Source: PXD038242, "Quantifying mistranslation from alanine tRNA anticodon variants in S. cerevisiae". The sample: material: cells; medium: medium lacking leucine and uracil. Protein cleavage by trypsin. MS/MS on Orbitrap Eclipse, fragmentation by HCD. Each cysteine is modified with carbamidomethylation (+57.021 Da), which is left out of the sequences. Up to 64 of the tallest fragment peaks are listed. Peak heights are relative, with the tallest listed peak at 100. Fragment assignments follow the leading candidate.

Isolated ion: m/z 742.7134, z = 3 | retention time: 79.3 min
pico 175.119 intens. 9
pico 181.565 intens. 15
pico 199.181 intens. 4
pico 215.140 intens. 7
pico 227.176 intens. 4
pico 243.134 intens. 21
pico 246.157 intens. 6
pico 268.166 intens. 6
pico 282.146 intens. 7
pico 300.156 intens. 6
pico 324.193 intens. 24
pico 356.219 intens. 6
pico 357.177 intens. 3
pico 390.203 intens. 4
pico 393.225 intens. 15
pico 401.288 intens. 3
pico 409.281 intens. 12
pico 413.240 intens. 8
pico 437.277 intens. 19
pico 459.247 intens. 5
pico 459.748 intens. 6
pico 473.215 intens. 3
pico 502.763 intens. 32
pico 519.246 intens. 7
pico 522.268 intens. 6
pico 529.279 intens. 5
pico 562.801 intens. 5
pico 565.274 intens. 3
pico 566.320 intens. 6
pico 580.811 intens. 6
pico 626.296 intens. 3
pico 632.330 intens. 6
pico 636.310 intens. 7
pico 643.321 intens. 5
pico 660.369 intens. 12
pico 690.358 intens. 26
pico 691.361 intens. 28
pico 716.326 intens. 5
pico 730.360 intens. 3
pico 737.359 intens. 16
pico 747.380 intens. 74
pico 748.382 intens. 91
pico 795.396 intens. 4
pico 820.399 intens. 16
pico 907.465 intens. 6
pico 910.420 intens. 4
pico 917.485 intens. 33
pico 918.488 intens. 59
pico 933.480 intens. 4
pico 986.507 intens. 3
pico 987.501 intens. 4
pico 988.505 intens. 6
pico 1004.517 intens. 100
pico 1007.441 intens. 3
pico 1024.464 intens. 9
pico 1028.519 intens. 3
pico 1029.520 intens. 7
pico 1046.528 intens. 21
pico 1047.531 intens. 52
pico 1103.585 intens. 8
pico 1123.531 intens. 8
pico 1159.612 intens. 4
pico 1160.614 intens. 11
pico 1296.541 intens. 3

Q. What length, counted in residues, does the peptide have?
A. 18 residues long.

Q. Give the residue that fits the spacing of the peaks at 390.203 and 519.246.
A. The observed gap, 129.043, agrees with the residue mass of glutamate (E), 129.043.

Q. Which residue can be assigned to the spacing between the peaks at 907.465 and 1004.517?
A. The observed gap, 97.052, agrees with the residue mass of proline (P), 97.053.

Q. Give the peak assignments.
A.
y8: 1004.517
y8++: 502.763
b2: 243.134
y6: 737.359
y1: 175.119
b8: 1024.464
y9: 1103.585
b9: 1123.531
b4: 519.246
a2: 215.140
y5: 636.310
y7: 907.465
b5: 632.330
b3: 390.203
b6: 795.396
b7: 910.420
y8-H2O: 986.507
b8-NH3: 1007.441
y4: 565.274

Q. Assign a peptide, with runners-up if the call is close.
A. IEFELYDNVVPK(ac)TAENFR
P(correct): 0.99
Another precursor seems to contribute: FGDSSSPAFGDLDLCGSDLIR (3+), giving y3 401.288, y6 660.369, y7 820.399, y8 933.480, b13 1296.541